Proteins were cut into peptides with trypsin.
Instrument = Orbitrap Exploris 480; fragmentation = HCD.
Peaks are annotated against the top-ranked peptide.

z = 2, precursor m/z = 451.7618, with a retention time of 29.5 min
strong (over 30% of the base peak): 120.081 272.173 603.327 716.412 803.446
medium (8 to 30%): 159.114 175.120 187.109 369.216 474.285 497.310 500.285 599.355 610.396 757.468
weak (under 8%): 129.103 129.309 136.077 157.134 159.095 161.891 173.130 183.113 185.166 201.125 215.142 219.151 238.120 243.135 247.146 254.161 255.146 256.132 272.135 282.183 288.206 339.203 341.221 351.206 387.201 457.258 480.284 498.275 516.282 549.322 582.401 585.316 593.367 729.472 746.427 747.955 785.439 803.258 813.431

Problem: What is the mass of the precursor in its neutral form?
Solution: That works out to 901.509 Da: (m/z − 1.00728) × 2.

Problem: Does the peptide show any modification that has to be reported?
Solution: The answer is no.

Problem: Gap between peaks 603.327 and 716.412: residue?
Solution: Spacing 113.085 -> leucine or isoleucine (L/I), residue mass 113.084.

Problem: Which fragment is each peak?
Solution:
159.10  Imm-W
159.11  a2
173.13  SL-CO internal
175.12  y1
183.11  SL-H2O internal
187.11  b2
201.13  SL internal
215.14  LE-CO internal
243.14  LE internal
282.18  b3-H2O
288.21  y2
457.26  y3-NH3
474.29  y3
585.32  y4-H2O
603.33  y4
716.41  y5
785.44  y6-H2O
803.45  y6

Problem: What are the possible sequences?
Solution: VSLEWLR
Confidence in the match: 99%
Looks chimeric with: KLPSALFVIDPR (3+, m/z 452.61): y2 272.17, y3 387.20, b5 497.31, y4 500.29, y5 599.36, b6 610.40, y6 746.43, b7 757.47